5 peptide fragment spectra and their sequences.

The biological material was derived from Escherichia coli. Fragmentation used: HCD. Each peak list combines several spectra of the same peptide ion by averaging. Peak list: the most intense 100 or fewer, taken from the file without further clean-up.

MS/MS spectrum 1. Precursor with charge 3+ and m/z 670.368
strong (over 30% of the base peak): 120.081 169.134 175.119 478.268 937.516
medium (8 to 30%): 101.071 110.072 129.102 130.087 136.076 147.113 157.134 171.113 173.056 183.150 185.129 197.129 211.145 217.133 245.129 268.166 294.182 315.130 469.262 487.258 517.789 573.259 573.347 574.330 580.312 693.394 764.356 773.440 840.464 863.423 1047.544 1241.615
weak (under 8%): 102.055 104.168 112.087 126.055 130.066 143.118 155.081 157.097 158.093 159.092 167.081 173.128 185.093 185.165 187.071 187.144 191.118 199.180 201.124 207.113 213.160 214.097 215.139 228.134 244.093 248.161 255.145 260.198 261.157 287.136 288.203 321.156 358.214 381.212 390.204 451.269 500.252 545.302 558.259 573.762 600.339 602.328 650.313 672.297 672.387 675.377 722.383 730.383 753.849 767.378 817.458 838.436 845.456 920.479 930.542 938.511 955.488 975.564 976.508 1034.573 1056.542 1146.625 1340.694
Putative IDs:
* GVSTM[Oxidation]KNKLPPFIEIYR (prob. 0.99)
Modifications: oxidation on M5
Intensity explained: 36%
Peaks accounted for:
175.119 → y1
451.269 → y3
580.312 → y4
693.394 → y5
840.464 → y6
937.516 → y7
469.262 → y7 2+
1034.573 → y8
517.789 → y8 2+
574.330 → y9 2+
157.097 → b2
158.093 → y1-NH3
321.156 → y2-NH3
675.377 → y5-H2O
920.479 → y7-NH3
129.102 → a2
358.214 → int(PFI)
390.204 → int(FIE)
487.258 → int(PFIE)
600.339 → int(PFIEI)
102.055 → Imm-E
112.087 → Imm-R-NH3
120.081 → Imm-F
136.076 → Imm-Y
938.511 → y7 iso1

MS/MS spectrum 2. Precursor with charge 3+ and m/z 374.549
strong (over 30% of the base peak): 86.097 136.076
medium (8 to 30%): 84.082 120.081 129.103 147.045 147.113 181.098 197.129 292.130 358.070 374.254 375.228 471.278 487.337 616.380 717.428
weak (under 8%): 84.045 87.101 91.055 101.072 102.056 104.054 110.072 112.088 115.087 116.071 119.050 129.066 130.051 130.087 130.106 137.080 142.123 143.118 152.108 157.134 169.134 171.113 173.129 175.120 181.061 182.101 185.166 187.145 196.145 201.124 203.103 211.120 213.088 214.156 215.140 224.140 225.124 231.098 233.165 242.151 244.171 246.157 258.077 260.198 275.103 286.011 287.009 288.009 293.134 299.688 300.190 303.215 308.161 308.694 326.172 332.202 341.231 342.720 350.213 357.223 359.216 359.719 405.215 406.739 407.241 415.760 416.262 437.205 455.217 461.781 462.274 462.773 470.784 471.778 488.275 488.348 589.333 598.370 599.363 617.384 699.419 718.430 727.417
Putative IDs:
* YQLTELARK (prob. 0.99)
Modifications: none
Intensity explained: 66%
Protein match: Phosphate acetyltransferase (pta, P0A9M8)
Peaks accounted for:
147.113 → y1
303.215 → y2
487.337 → y4
244.171 → y4 2+
616.380 → y5
308.694 → y5 2+
717.428 → y6
359.216 → y6 2+
415.760 → y7 2+
292.130 → b2
405.215 → b3
129.103 → y1-H2O
130.087 → y1-NH3
357.223 → y3-NH3
598.370 → y5-H2O
299.688 → y5-H2O 2+
699.419 → y6-H2O
350.213 → y6-H2O 2+
470.784 → y8-H2O 2+
471.278 → y8-NH3 2+
275.103 → b2-NH3
187.145 → int(LT-CO)
197.129 → int(LT-H2O)
203.103 → int(TE-CO)
213.088 → int(TE-H2O)
214.156 → int(QL-CO)
215.140 → int(LT)
231.098 → int(TE)
242.151 → int(QL)
341.231 → int(LAR)
84.045 → Imm-E-H2O
84.082 → Imm-K-NH3
86.097 → Imm-L/I
101.072 → Imm-Q
102.056 → Imm-E
112.088 → Imm-R-NH3
136.076 → Imm-Y
87.101 → Imm-L/I iso1
130.106 → y1-H2O iso1
137.080 → Imm-Y iso1
293.134 → b2 iso1
300.190 → y5-H2O 2+ iso1
359.719 → y6 2+ iso1
416.262 → y7 2+ iso1
471.778 → y8-NH3 2+ iso1
488.348 → y4 iso1
599.363 → y5-H2O iso1
617.384 → y5 iso1
718.430 → y6 iso1

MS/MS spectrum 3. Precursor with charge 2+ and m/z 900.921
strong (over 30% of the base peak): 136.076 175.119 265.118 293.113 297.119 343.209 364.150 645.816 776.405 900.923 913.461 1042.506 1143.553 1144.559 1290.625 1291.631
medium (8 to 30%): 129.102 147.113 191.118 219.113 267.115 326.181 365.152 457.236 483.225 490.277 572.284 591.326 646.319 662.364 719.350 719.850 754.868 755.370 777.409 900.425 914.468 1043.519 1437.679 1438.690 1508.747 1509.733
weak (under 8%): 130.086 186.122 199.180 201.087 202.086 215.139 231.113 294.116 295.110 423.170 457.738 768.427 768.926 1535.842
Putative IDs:
* YEAFFTEHNATFPAR (prob. 0.99)
Modifications: none
Intensity explained: 86%
Protein match: 2-iminobutanoate/2-iminopropanoate deaminase (ridA, P0AF93)
Peaks accounted for:
175.119 → y1
343.209 → y3
490.277 → y4
591.326 → y5
662.364 → y6
776.405 → y7
913.461 → y8
457.236 → y8 2+
1042.506 → y9
1143.553 → y10
572.284 → y10 2+
1290.625 → y11
645.816 → y11 2+
1437.679 → y12
719.350 → y12 2+
754.868 → y13 2+
293.113 → b2
364.150 → b3
326.181 → y3-NH3
265.118 → a2
900.923 → p 2+
191.118 → int(AF-CO)
201.087 → int(EA)
219.113 → int(AF)
136.076 → Imm-Y
294.116 → b2 iso1
365.152 → b3 iso1
457.738 → y8 2+ iso1
646.319 → y11 2+ iso1
719.850 → y12 2+ iso1
755.370 → y13 2+ iso1
777.409 → y7 iso1
914.468 → y8 iso1
1043.519 → y9 iso1
1144.559 → y10 iso1
1291.631 → y11 iso1
1438.690 → y12 iso1

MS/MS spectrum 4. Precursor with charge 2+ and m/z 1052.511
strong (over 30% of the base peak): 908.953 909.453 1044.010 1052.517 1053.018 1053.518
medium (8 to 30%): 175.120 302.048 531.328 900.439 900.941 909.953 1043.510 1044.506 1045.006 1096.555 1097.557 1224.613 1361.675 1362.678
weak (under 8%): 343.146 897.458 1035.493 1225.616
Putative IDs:
* WTPMNLHQAQNHDEKVR (prob. 0.90)
Modifications: none
Intensity explained: 97%
Protein match: HTH-type transcriptional regulator UlaR (ulaR, P0A9W0)
Peaks accounted for:
175.120 → y1
531.328 → y4
897.458 → y7
1096.555 → y9
1224.613 → y10
1361.675 → y11
908.953 → y15 2+
900.439 → y15-NH3 2+
1043.510 → p-H2O 2+
1044.010 → p-NH3 2+
1052.517 → p 2+
343.146 → int(PMN)
900.941 → y15-NH3 2+ iso1
909.453 → y15 2+ iso1
909.953 → y15 2+ iso2
1044.506 → p-NH3 2+ iso1
1045.006 → p-NH3 2+ iso2
1053.018 → p 2+ iso1
1053.518 → p 2+ iso2
1097.557 → y9 iso1
1225.616 → y10 iso1
1362.678 → y11 iso1

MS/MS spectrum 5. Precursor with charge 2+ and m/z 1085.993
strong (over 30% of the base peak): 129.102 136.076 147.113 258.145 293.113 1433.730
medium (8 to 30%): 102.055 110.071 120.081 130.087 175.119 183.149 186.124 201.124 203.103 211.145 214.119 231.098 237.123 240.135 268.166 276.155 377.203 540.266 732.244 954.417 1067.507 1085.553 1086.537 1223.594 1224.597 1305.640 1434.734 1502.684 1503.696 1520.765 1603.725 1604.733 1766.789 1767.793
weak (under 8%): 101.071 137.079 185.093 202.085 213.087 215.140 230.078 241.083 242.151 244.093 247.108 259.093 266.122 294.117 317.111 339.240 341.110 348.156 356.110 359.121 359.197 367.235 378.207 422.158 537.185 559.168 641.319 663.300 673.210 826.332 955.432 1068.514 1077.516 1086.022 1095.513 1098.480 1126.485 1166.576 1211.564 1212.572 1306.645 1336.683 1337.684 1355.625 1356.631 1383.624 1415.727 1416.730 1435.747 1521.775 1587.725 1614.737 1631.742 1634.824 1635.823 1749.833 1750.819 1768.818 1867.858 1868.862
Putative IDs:
* YEEDNSPLGVIGSFTYTEK with a sodium ion in place of a proton (+21.982 Da) (unlocalised) (prob. 0.99)
Protein match: Outer membrane protein X (ompX, P0A917)
Peaks accounted for:
147.113 → y1
663.300 → y5
954.417 → y8
1067.507 → y9
1166.576 → y10
1223.594 → y11
1336.683 → y12
1433.730 → y13
1520.765 → y14
1634.824 → y15
1749.833 → y16
293.113 → b2
422.158 → b3
537.185 → b4
129.102 → y1-H2O
130.087 → y1-NH3
1415.727 → y13-H2O
240.135 → int(IGS-H2O)
258.145 → int(IGS)
268.166 → int(PLG)
317.111 → int(DNS)
341.110 → int(EDN-H2O)
359.121 → int(EDN)
367.235 → int(PLGV)
102.055 → Imm-E
120.081 → Imm-F
136.076 → Imm-Y
137.079 → Imm-Y iso1
294.117 → b2 iso1
955.432 → y8 iso1
1068.514 → y9 iso1
1224.597 → y11 iso1
1337.684 → y12 iso1
1416.730 → y13-H2O iso1
1434.734 → y13 iso1
1435.747 → y13 iso2
1521.775 → y14 iso1
1635.823 → y15 iso1
1750.819 → y16 iso1